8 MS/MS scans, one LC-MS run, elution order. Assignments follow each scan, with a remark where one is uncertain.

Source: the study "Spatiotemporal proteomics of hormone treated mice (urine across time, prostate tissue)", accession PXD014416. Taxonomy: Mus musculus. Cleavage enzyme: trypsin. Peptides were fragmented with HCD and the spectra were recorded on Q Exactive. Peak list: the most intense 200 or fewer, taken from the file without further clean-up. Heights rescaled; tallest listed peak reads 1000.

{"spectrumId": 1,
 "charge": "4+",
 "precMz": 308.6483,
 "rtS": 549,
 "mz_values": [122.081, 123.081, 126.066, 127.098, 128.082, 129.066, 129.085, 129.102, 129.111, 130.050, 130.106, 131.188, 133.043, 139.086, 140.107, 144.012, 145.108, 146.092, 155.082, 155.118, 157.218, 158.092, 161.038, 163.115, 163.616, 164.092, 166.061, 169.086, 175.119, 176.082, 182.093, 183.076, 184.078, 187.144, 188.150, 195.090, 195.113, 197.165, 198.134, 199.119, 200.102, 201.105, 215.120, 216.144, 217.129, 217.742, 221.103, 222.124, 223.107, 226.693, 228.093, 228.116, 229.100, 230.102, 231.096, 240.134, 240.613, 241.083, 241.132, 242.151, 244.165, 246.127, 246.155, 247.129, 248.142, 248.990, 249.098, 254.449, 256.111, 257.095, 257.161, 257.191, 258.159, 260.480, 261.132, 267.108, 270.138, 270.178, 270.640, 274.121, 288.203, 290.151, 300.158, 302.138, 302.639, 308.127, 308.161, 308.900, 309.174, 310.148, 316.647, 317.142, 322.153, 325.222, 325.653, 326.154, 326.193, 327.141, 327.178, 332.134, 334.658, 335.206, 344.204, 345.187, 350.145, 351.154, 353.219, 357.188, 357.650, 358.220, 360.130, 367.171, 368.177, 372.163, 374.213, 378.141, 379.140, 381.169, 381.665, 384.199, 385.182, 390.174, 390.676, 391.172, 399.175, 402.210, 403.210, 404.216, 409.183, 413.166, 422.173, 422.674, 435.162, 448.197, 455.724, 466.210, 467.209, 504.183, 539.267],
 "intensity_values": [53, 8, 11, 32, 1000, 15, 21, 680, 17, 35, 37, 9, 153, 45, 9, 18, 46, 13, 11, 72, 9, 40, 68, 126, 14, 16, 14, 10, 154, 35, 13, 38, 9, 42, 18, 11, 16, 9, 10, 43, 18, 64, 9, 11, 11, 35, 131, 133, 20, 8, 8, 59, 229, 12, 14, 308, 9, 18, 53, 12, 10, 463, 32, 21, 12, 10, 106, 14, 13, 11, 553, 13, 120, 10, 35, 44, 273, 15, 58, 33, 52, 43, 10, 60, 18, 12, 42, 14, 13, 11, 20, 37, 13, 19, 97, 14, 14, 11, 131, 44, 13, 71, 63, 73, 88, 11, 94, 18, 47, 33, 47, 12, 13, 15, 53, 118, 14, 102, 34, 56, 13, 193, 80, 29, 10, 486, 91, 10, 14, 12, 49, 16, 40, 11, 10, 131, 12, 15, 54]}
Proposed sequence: EKIEEHGSM[Oxidation]R - fairly high, 90%
Formula: C49H82N16O19S; Monoisotopic mass: 1230.5663 Da; Precursor error: -1.8 ppm; Cleavages seen: 6 of 9
Peak annotations: 175.119 -> y1, 322.153 -> y2, 409.183 -> y3, 466.210 -> y4, 302.138 -> y5²⁺, 368.177 -> y9³⁺, 455.724 -> b8²⁺, 158.092 -> y1-NH3, 345.187 -> y3-CH4SO, 391.172 -> y3-H2O, 402.210 -> y4-CH4SO, 448.197 -> y4-H2O, 539.267 -> y5-CH4SO, 270.138 -> y5-CH4SO²⁺, 357.650 -> y6-H2O²⁺, 422.173 -> y7-H2O²⁺, 240.134 -> b2-H2O, 353.219 -> b3-H2O, 270.640 -> y5-CH4SO²⁺ iso1, 302.639 -> y5²⁺ iso1, 403.210 -> y4-CH4SO iso1, 404.216 -> y4-CH4SO iso2, 422.674 -> y7-H2O²⁺ iso1, 467.209 -> y4 iso1

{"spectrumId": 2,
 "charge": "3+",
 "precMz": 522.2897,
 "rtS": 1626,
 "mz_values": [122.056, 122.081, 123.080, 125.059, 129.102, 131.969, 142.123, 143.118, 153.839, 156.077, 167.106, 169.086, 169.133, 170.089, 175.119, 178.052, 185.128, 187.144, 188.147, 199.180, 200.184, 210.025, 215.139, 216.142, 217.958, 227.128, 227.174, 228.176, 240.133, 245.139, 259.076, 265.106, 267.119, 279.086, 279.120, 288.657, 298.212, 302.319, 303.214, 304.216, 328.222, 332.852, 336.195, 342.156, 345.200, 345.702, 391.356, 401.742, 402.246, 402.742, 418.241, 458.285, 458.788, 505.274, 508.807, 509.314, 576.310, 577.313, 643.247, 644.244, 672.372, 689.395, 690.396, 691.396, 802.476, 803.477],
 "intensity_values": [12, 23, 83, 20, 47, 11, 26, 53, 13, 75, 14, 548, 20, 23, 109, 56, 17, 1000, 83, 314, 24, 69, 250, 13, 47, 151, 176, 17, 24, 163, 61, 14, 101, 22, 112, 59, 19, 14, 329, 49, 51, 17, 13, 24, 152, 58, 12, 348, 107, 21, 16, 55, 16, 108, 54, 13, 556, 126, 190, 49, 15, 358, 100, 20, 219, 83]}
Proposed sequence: IDISFLLDVSSLSR - very low, 35%
Peak annotations: 175.119 -> y1, 576.310 -> b5, 689.395 -> b6, 802.476 -> b7, 577.313 -> b5 iso1, 690.396 -> b6 iso1, 691.396 -> b6 iso2, 803.477 -> b7 iso1

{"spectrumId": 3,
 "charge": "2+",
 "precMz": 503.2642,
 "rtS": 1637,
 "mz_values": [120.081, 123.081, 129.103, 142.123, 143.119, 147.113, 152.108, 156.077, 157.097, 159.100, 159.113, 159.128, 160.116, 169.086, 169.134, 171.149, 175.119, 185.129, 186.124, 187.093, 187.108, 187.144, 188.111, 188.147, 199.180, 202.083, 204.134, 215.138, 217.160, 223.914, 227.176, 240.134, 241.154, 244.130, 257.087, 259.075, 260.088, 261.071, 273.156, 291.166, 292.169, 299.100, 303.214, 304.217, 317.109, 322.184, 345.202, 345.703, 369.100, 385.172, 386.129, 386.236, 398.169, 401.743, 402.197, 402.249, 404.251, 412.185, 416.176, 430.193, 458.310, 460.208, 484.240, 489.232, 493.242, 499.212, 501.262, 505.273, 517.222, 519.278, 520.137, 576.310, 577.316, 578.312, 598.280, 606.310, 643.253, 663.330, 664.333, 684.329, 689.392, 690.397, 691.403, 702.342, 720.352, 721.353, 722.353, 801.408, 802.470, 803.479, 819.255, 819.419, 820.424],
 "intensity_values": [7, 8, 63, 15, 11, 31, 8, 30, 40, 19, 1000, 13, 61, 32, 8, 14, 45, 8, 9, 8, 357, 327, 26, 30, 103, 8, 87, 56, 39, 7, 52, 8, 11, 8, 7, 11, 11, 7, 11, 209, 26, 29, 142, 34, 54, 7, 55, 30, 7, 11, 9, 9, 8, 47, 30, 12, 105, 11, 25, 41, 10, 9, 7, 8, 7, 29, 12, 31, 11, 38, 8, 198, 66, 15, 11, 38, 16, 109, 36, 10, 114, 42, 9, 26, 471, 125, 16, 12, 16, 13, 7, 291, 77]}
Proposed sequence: SVVGGSDLSGK - high, 99%
Formula: C41H72N12O17; Monoisotopic mass: 1004.5138 Da; Precursor error: +0.0 ppm; Cleavages seen: 9 of 10
Peak annotations: 147.113 -> y1, 204.134 -> y2, 291.166 -> y3, 404.251 -> y4, 519.278 -> y5, 606.310 -> y6, 663.330 -> y7, 720.352 -> y8, 819.419 -> y9, 187.108 -> b2, 129.103 -> y1-H2O, 186.124 -> y2-H2O, 273.156 -> y3-H2O, 386.236 -> y4-H2O, 501.262 -> y5-H2O, 702.342 -> y8-H2O, 801.408 -> y9-H2O, 159.113 -> a2, 157.097 -> internal-VG, 202.083 -> internal-GGS, 260.088 -> internal-GSD, 317.109 -> internal-GGSD, 160.116 -> a2 iso1, 188.111 -> b2 iso1, 292.169 -> y3 iso1, 664.333 -> y7 iso1, 721.353 -> y8 iso1, 722.353 -> y8 iso2, 820.424 -> y9 iso1

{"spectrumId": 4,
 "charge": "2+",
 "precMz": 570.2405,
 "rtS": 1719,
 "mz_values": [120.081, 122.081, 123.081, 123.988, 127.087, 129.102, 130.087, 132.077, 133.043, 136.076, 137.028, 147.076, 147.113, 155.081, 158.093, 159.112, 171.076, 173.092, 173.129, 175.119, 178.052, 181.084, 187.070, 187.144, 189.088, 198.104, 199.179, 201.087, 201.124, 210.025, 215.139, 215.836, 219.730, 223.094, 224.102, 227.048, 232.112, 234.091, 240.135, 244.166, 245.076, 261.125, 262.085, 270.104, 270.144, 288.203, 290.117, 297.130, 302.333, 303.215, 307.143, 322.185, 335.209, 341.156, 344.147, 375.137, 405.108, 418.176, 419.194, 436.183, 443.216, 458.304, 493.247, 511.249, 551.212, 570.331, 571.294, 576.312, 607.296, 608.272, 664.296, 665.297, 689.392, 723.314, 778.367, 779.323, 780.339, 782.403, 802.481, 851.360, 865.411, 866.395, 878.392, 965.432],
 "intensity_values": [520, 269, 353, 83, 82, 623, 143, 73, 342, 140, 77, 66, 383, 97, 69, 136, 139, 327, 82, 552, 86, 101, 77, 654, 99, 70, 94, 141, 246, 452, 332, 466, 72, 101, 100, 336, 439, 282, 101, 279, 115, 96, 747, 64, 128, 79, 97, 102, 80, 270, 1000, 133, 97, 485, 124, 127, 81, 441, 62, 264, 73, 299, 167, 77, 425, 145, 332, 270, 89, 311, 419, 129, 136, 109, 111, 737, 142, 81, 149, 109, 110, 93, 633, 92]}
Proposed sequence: TC[Carbamidomethyl]VDIDEC[Carbamidomethyl]K - high, 99%
Formula: C44H74N12O19S2; Monoisotopic mass: 1138.4635 Da; Precursor error: +2.6 ppm; Cleavages seen: 7 of 8
Peak annotations: 147.113 -> y1, 307.143 -> y2, 436.183 -> y3, 551.212 -> y4, 664.296 -> y5, 779.323 -> y6, 878.392 -> y7, 262.085 -> b2, 129.102 -> y1-H2O, 130.087 -> y1-NH3, 290.117 -> y2-NH3, 418.176 -> y3-H2O, 234.091 -> a2, 344.147 -> internal-DID, 405.108 -> internal-DEC[Carbamidomethyl], 443.216 -> internal-VDID, 133.043 -> imm C(cam), 665.297 -> y5 iso1

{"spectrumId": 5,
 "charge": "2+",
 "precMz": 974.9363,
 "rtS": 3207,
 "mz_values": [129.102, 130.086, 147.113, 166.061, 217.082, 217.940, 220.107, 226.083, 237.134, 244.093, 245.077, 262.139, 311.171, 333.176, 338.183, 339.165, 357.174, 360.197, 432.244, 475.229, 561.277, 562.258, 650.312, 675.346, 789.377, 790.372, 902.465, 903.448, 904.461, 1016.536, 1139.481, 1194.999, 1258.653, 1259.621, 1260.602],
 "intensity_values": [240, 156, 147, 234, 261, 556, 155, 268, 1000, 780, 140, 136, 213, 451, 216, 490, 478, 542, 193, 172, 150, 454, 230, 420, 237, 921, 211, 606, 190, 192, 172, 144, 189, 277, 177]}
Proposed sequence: VHTVDEEC[Carbamidomethyl]SELSMVADK - fairly high, 90%
Formula: C79H129N21O32S2; Monoisotopic mass: 1947.8554 Da; Precursor error: +1.4 ppm; Cleavages seen: 7 of 16
Peak annotations: 147.113 -> y1, 262.139 -> y2, 333.176 -> y3, 432.244 -> y4, 650.312 -> y6, 237.134 -> b2, 338.183 -> b3, 129.102 -> y1-H2O, 130.086 -> y1-NH3

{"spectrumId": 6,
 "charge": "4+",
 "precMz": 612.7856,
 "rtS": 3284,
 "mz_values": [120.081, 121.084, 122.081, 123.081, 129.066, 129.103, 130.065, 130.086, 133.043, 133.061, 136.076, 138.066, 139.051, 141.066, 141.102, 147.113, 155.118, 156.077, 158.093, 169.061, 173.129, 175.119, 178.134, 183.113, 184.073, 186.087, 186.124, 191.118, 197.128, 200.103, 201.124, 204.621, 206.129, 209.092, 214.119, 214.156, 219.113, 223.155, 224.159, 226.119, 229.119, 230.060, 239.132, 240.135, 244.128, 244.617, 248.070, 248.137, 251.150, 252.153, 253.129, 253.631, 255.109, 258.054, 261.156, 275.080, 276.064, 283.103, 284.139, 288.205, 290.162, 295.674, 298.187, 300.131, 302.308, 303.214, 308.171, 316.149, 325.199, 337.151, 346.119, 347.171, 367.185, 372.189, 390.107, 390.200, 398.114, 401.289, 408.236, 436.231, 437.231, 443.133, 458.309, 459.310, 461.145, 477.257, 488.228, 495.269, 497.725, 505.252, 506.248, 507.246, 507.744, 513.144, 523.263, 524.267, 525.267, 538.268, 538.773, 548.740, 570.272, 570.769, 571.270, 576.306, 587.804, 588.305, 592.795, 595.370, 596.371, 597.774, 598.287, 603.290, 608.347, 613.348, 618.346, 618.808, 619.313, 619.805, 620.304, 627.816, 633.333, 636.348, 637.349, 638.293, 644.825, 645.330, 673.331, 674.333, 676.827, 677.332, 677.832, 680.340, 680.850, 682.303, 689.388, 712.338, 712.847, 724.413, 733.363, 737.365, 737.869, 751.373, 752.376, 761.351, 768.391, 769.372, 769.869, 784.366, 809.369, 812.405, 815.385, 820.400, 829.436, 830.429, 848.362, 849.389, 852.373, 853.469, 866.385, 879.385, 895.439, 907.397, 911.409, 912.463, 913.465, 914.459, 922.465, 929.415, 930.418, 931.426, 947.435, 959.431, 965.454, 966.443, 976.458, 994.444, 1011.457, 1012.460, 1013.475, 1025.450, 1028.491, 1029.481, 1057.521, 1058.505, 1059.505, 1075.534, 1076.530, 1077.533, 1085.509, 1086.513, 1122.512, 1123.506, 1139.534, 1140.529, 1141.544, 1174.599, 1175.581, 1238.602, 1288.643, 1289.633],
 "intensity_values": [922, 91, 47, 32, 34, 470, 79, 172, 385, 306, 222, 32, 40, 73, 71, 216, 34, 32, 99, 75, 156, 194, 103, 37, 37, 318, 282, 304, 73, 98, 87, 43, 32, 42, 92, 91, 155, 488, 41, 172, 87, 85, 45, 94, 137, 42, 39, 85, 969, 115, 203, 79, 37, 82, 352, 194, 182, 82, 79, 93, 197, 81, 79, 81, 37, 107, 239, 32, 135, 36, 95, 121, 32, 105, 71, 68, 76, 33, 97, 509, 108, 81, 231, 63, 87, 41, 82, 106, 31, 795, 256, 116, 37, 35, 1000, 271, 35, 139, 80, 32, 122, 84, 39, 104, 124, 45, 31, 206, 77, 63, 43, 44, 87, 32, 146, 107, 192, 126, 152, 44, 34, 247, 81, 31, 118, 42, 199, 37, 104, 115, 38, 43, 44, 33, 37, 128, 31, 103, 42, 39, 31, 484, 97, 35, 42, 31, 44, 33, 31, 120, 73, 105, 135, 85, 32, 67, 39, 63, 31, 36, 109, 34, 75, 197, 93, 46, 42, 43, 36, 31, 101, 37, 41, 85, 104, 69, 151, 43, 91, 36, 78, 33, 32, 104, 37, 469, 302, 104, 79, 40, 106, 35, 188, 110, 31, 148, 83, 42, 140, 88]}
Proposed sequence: HLGQSLDC[Carbamidomethyl]NANVYM[Oxidation]RPWENK - high, 99%
Formula: C104H158N32O33S2; Monoisotopic mass: 2447.1110 Da; Precursor error: +0.9 ppm; Cleavages seen: 17 of 19
Peak annotations: 147.113 -> y1, 261.156 -> y2, 390.200 -> y3, 673.331 -> y5, 829.436 -> y6, 976.458 -> y7, 1139.534 -> y8, 570.272 -> y8²⁺, 1238.602 -> y9, 619.805 -> y9²⁺, 676.827 -> y10²⁺, 712.338 -> y11²⁺, 769.372 -> y12²⁺, 849.389 -> y13²⁺, 251.150 -> b2, 308.171 -> b3, 436.231 -> b4, 523.263 -> b5, 636.348 -> b6, 751.373 -> b7, 911.409 -> b8, 1025.450 -> b9, 548.740 -> b10²⁺, 129.103 -> y1-H2O, 130.086 -> y1-NH3, 244.128 -> y2-NH3, 372.189 -> y3-H2O, 812.405 -> y6-NH3, 912.463 -> y7-CH4SO, 959.431 -> y7-NH3, 1075.534 -> y8-CH4SO, 1122.512 -> y8-NH3, 538.268 -> y8-CH4SO²⁺, 1174.599 -> y9-CH4SO, 587.804 -> y9-CH4SO²⁺, 1288.643 -> y10-CH4SO, 644.825 -> y10-CH4SO²⁺, 680.340 -> y11-CH4SO²⁺, 737.365 -> y12-CH4SO²⁺, 290.162 -> b3-H2O, 505.252 -> b5-H2O, 253.129 -> b5-H2O²⁺, 618.346 -> b6-H2O, 619.313 -> b6-NH3, 733.363 -> b7-H2O, 367.185 -> b7-H2O²⁺, 879.385 -> b15-H2O²⁺, 223.155 -> a2, 408.236 -> a4, 495.269 -> a5, 158.093 -> internal-GQ-CO, 173.129 -> internal-SL-CO, 183.113 -> internal-SL-H2O, 186.087 -> internal-GQ, 186.124 -> internal-NV-CO, 201.124 -> internal-SL, 214.119 -> internal-NV, 229.119 -> internal-LD, 248.070 -> internal-DC[Carbamidomethyl]-CO, 275.080 -> internal-C[Carbamidomethyl]N, 276.064 -> internal-DC[Carbamidomethyl], 284.139 -> internal-PW, 300.131 -> internal-NAN, 316.149 -> internal-SLD, 346.119 -> internal-C[Carbamidomethyl]NA, 390.107 -> internal-DC[Carbamidomethyl]N, 461.145 -> internal-DC[Carbamidomethyl]NA, 133.043 -> imm C(cam), 136.076 -> imm Y, 224.159 -> a2 iso1, 252.153 -> b2 iso1, 253.631 -> b5-H2O²⁺ iso1, 437.231 -> b4 iso1, 524.267 -> b5 iso1, 525.267 -> b5 iso2, 538.773 -> y8-CH4SO²⁺ iso1, 570.769 -> y8²⁺ iso1, 571.270 -> y8²⁺ iso2, 588.305 -> y9-CH4SO²⁺ iso1, 620.304 -> y9²⁺ iso1, 637.349 -> b6 iso1, 645.330 -> y10-CH4SO²⁺ iso1, 674.333 -> y5 iso1, 677.332 -> y10²⁺ iso1, 677.832 -> y10²⁺ iso2, 737.869 -> y12-CH4SO²⁺ iso1, 752.376 -> b7 iso1, 769.869 -> y12²⁺ iso1, 913.465 -> y7-CH4SO iso1, 1076.530 -> y8-CH4SO iso1, 1077.533 -> y8-CH4SO iso2, 1123.506 -> y8-NH3 iso1, 1140.529 -> y8 iso1

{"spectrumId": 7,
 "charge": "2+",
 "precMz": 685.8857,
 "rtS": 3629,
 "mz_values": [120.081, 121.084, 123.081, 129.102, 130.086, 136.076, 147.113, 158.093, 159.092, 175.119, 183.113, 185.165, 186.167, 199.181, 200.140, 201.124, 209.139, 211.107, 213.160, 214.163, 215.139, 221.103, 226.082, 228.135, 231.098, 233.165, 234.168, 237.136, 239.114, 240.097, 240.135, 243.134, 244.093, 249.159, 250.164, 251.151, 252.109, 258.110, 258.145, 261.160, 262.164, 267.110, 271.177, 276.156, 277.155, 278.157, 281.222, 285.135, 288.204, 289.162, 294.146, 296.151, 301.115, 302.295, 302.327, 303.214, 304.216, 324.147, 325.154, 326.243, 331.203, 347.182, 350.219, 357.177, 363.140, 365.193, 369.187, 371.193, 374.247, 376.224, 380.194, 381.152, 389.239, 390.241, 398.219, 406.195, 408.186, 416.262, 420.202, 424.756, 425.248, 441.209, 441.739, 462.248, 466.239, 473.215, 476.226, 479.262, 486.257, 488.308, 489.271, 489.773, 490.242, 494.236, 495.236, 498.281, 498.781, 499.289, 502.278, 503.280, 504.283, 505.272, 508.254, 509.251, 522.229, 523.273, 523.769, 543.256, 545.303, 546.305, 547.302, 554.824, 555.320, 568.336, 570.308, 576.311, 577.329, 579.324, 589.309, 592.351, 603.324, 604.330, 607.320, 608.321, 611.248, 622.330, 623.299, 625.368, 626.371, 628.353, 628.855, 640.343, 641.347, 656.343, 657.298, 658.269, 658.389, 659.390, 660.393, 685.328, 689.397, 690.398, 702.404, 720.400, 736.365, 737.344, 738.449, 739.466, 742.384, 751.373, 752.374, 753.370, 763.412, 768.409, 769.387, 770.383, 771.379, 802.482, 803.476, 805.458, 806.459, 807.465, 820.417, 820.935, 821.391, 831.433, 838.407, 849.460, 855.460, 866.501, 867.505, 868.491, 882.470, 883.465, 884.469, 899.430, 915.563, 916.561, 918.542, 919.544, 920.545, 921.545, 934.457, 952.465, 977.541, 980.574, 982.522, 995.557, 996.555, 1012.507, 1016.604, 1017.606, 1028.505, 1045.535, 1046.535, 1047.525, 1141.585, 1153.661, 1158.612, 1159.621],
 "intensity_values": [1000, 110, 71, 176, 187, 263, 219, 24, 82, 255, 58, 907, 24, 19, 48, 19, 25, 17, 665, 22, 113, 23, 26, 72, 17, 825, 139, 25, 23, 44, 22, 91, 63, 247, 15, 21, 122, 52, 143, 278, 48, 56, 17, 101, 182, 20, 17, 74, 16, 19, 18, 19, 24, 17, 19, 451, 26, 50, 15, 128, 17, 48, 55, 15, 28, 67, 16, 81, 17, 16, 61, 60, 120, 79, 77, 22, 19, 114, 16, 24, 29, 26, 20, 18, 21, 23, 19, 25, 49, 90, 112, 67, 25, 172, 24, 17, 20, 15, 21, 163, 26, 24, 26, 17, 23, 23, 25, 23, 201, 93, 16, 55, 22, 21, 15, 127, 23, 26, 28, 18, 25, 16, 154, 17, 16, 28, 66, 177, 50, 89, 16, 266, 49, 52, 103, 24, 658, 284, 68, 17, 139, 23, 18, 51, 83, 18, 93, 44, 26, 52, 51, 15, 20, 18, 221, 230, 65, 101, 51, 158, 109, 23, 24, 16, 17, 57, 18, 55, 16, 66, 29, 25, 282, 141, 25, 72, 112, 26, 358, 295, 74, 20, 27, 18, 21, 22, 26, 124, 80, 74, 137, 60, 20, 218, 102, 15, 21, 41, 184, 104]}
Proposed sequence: LVLYLEHNLEK - high, 99%
Formula: C64H103N15O18; Monoisotopic mass: 1369.7606 Da; Precursor error: -2.7 ppm; Cleavages seen: 9 of 10
Peak annotations: 147.113 -> y1, 276.156 -> y2, 389.239 -> y3, 503.280 -> y4, 640.343 -> y5, 769.387 -> y6, 882.470 -> y7, 441.739 -> y7²⁺, 1045.535 -> y8, 523.273 -> y8²⁺, 1158.612 -> y9, 213.160 -> b2, 326.243 -> b3, 868.491 -> b7, 982.522 -> b8, 129.102 -> y1-H2O, 130.086 -> y1-NH3, 258.145 -> y2-H2O, 486.257 -> y4-NH3, 622.330 -> y5-H2O, 751.373 -> y6-H2O, 1028.505 -> y8-NH3, 1141.585 -> y9-NH3, 185.165 -> a2, 357.177 -> internal-NLE, 363.140 -> internal-EHN-H2O, 365.193 -> internal-HNL, 376.224 -> internal-VLY, 380.194 -> internal-LEH, 381.152 -> internal-EHN, 390.241 -> internal-LYL, 406.195 -> internal-YLE, 494.236 -> internal-LEHN, 543.256 -> internal-YLEH, 136.076 -> imm Y, 186.167 -> a2 iso1, 214.163 -> b2 iso1, 495.236 -> internal-LEHN iso1, 504.283 -> y4 iso1, 641.347 -> y5 iso1, 883.465 -> y7 iso1, 884.469 -> y7 iso2, 1046.535 -> y8 iso1, 1159.621 -> y9 iso1

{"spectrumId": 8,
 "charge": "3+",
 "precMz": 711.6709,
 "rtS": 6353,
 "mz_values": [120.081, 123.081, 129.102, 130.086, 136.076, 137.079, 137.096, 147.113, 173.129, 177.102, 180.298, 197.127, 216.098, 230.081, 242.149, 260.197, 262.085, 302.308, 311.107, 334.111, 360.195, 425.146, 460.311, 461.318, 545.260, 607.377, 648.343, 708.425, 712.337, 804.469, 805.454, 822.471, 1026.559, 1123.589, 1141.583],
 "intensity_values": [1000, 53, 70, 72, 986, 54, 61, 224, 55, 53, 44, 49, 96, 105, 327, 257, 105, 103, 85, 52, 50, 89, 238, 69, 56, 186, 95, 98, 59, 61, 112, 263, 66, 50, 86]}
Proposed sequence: AGIYYM[Oxidation]NYDGFNTFSILK - high, 99%
Formula: C100H141N21O29S; Monoisotopic mass: 2131.9925 Da; Precursor error: -0.8 ppm; Cleavages seen: 9 of 17
Peak annotations: 147.113 -> y1, 260.197 -> y2, 460.311 -> y4, 607.377 -> y5, 708.425 -> y6, 822.471 -> y7, 1026.559 -> y9, 1141.583 -> y10, 242.149 -> b3, 129.102 -> y1-H2O, 130.086 -> y1-NH3, 804.469 -> y7-H2O, 805.454 -> y7-NH3, 1123.589 -> y10-H2O, 216.098 -> internal-NT, 262.085 -> internal-M[Oxidation]N, 311.107 -> internal-YM[Oxidation], 425.146 -> internal-YM[Oxidation]N, 120.081 -> imm F, 136.076 -> imm Y, 137.079 -> imm Y iso1, 461.318 -> y4 iso1